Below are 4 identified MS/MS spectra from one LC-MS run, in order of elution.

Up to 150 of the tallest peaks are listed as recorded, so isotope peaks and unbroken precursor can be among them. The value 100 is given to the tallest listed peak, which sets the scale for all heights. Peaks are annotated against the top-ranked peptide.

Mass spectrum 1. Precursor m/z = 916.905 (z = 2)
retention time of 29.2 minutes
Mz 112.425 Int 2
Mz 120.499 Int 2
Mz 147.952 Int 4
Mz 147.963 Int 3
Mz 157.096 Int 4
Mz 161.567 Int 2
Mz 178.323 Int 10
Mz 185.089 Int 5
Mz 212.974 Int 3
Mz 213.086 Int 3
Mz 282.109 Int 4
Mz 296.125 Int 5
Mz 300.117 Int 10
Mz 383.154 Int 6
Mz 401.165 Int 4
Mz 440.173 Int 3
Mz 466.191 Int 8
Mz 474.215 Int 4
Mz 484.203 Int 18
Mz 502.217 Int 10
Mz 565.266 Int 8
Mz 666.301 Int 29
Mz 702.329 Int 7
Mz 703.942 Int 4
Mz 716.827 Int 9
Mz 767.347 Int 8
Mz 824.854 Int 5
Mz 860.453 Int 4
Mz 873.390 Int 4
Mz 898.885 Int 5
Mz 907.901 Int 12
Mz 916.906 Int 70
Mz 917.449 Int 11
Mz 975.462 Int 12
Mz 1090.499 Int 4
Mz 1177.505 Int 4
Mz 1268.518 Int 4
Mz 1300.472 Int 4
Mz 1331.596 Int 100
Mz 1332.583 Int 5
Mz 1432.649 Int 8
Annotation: y4 565.266, y5 702.329, y8 975.462, y9 1090.499, y10 1177.505, y12 1331.596, y12++ 666.301, y13 1432.649, y13++ 716.827, y14++ 767.347, y15++ 824.854, y16++ 873.390, b2 185.089, b3 300.117, b4 401.165, b5 502.217, b13 1268.518, b3-H2O 282.109, b4-H2O 383.154, b5-H2O 484.203, a2 157.096, a5 474.215, prec-H2O++ 907.901, prec++ 916.906, internal PD 213.086
Candidates, best first:
  SPDTTPGSDSSVHNEFR (prob. 99%)

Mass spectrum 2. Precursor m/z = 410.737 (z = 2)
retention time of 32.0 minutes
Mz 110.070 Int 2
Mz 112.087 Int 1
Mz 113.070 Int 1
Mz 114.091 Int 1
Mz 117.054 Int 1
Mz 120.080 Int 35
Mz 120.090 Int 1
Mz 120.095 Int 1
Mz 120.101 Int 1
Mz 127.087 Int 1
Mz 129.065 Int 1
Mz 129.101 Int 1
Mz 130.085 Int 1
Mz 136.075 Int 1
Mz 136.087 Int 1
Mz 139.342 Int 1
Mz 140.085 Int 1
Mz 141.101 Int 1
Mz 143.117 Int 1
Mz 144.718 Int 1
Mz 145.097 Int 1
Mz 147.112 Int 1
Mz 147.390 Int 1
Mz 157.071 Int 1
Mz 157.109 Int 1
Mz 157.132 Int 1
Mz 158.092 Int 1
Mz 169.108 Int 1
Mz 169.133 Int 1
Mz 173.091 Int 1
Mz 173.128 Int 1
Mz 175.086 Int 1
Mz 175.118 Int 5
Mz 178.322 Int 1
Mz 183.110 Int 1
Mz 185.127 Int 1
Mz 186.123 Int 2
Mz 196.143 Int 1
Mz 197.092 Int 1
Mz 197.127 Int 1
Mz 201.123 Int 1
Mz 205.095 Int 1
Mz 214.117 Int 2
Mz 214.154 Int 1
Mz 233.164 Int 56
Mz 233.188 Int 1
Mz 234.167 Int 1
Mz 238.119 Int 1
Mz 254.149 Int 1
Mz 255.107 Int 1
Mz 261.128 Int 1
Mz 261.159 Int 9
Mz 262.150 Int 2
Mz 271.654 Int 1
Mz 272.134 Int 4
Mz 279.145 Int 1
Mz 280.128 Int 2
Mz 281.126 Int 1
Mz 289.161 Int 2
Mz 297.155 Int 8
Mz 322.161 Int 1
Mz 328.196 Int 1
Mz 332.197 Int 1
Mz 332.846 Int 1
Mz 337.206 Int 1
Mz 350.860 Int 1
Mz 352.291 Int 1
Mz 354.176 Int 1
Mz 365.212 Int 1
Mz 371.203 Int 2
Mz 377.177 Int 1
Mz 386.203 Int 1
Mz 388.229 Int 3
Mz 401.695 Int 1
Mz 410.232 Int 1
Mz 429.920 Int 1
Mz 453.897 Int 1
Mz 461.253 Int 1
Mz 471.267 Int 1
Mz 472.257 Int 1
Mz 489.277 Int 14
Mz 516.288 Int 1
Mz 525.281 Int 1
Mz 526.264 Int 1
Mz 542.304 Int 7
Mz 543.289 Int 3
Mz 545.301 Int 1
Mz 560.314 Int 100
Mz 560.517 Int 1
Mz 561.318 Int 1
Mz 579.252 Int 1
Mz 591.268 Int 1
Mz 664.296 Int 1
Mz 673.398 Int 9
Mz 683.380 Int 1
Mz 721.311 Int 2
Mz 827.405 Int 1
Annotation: y1 175.118, y2 289.161, y3 388.229, y4 489.277, y5 560.314, y6 673.398, y6++ 337.206, b2 261.159, b3 332.197, y1-H2O 157.109, y1-NH3 158.092, y2-NH3 272.134, y3-NH3 371.203, y4-H2O 471.267, y5-H2O 542.304, y5-NH3 543.289, y5-H2O++ 271.654, y6-H2O++ 328.196, a2 233.164, internal AT-CO 145.097, internal IA-CO 157.132, internal AT 173.091, internal TV-CO 173.128, internal TV-H2O 183.110, internal IA 185.127, internal VN-CO 186.123, internal TV 201.123, internal VN 214.117, internal ATVN 386.203, immonium R-NH3 112.087, immonium F 120.080, a2 isotope 234.167, y5 isotope 561.318
Candidates, best first:
  FIATVNR (prob. 99%)

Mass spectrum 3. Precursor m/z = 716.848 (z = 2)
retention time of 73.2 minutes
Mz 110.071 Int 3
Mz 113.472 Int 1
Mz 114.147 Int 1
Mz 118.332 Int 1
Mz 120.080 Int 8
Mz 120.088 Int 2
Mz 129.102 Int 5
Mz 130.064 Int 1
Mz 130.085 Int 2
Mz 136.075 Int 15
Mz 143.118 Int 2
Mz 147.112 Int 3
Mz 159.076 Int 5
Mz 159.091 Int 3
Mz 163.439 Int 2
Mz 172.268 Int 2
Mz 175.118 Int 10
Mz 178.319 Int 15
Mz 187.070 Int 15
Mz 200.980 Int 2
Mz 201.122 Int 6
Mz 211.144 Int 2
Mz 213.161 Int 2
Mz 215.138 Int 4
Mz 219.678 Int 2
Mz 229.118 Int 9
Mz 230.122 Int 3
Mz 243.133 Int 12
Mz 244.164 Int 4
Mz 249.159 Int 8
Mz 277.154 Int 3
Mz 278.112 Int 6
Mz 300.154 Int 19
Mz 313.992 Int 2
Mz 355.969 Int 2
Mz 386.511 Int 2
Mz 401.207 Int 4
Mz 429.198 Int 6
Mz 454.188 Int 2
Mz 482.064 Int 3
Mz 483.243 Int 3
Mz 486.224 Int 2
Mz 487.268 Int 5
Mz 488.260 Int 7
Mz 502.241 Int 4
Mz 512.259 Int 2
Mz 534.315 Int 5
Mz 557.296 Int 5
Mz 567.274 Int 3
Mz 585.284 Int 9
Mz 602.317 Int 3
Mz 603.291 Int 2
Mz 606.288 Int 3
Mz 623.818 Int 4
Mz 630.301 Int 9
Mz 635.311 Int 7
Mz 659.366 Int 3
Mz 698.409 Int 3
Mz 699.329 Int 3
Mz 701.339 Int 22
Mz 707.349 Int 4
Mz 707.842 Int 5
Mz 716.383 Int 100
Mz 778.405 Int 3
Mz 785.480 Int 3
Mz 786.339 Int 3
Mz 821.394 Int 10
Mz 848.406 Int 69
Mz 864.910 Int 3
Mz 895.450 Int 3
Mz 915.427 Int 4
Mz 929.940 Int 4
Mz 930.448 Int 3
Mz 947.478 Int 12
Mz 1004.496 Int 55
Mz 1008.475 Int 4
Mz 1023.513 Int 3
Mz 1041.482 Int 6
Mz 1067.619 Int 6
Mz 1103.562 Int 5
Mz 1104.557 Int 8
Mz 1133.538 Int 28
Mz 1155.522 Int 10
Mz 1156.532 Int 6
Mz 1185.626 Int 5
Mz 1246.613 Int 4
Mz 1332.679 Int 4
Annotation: y1 175.118, y3 502.241, y4 630.301, y5 701.339, y6 848.406, y7 947.478, y8 1004.496, y9 1133.538, y9++ 567.274, y10 1246.613, y10++ 623.818, b2 187.070, b3 300.154, b4 429.198, b5 486.224, b6 585.284, a2 159.076, prec-H2O++ 707.842, internal EL-CO 215.138, internal EL 243.133, immonium F 120.080
Candidates, best first:
  GELEGVFAQC[+125.0477]VR (prob. 99%)
From protein: BY PROTMAP: gi|647397490|emb|CDR40527.1| RHTO0S05e04566g1_1 [Rhodosporidium toruloides] (FGENESH: predicted gene_6.354, A0A0K3CK21)

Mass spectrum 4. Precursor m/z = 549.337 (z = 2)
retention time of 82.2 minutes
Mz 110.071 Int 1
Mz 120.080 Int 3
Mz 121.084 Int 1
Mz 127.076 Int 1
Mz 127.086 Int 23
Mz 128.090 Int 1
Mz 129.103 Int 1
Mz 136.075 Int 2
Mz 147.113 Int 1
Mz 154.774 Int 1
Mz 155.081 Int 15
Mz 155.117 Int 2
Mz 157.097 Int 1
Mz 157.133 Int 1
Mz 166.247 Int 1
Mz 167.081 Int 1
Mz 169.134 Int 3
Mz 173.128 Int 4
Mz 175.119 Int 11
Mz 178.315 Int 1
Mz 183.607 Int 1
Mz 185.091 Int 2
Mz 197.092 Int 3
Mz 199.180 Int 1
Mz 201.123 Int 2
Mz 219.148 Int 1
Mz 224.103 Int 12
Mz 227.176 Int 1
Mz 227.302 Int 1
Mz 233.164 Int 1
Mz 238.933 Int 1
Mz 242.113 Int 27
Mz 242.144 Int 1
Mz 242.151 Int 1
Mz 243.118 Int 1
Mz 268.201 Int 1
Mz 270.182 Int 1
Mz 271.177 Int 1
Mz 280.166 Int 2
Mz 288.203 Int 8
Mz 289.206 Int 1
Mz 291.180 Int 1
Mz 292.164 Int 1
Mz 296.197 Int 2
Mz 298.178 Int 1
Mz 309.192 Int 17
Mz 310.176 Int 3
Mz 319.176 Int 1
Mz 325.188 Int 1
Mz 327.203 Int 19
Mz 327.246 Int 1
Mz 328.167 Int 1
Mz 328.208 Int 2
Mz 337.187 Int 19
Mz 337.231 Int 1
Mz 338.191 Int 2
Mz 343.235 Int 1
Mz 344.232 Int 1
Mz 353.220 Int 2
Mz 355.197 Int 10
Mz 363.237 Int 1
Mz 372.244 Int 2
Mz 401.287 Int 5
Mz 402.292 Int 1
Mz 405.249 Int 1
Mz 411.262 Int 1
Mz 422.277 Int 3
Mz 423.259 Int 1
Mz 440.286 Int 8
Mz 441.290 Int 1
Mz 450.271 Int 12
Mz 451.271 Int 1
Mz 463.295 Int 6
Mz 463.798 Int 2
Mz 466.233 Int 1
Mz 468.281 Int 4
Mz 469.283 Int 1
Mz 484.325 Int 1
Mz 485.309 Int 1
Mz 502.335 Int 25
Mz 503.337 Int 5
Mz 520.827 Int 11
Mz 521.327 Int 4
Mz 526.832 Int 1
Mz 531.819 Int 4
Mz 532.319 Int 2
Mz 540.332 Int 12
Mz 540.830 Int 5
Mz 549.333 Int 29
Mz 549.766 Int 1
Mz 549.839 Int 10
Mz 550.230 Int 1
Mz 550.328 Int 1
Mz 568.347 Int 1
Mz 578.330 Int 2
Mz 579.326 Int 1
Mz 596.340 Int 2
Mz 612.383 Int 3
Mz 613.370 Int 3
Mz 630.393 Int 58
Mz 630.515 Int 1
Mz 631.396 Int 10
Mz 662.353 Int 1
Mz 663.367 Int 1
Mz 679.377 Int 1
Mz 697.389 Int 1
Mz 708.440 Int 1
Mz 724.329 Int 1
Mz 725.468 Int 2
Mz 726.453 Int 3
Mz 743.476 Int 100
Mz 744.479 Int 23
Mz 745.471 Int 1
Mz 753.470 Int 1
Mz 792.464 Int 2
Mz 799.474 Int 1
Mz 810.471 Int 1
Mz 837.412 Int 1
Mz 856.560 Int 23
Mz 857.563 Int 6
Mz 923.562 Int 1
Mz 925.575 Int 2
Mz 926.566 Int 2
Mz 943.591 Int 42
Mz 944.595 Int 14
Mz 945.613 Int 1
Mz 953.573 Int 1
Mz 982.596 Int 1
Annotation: y1 175.119, y2 288.203, y3 401.287, y4 502.335, y5 630.393, y6 743.476, y6++ 372.244, y7 856.560, y8 943.591, y9++ 520.827, b2 155.081, b3 242.113, b4 355.197, b5 468.281, b6 596.340, b7 697.389, b8 810.471, b9 923.562, y2-NH3 271.177, y4-H2O 484.325, y4-NH3 485.309, y5-H2O 612.383, y5-NH3 613.370, y6-H2O 725.468, y6-NH3 726.453, y6-H2O++ 363.237, y8-H2O 925.575, y8-NH3 926.566, y8-H2O++ 463.295, b3-H2O 224.103, b4-H2O 337.187, b5-H2O 450.271, b6-H2O 578.330, b7-H2O 679.377, b8-H2O 792.464, a2 127.086, a4 327.203, a5 440.286, a6 568.347, prec-H2O++ 540.332, prec++ 549.333, internal PS-CO 157.097, internal PS-H2O 167.081, internal SI-CO 173.128, internal PS 185.091, internal IL-CO 199.180, internal SI 201.123, internal IL 227.176, internal LQ 242.151, internal PSI-H2O 280.166, internal PSI 298.178, internal PSIL 411.262, a2 isotope 128.090, b3 isotope 243.118, y2 isotope 289.206, a4 isotope 328.208, b4-H2O isotope 338.191, y3 isotope 402.292, a5 isotope 441.290, b5-H2O isotope 451.271, y8-H2O++ isotope 463.798, b5 isotope 469.283, y4 isotope 503.337, y9++ isotope 521.327, prec-H2O++ isotope 540.830, prec++ isotope 549.839, y5 isotope 631.396, y6 isotope 744.479, y7 isotope 857.563, y8 isotope 944.595
Candidates, best first:
  GPSILQTLLR (prob. 99%)

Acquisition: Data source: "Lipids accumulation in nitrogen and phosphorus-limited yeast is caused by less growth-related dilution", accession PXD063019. The study's record names Yarrowia lipolytica and Rhodotorula toruloides. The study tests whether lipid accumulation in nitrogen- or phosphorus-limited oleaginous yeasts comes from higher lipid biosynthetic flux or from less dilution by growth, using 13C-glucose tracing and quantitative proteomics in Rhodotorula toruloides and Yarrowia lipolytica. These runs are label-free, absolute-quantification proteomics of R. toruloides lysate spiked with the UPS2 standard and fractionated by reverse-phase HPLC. The sample: strain: IFO0880; material: cells; method: label-free data-dependent acquisition, Orbitrap Fusion Lumos. The proteins had been digested by trypsin. Ions fragmented via HCD.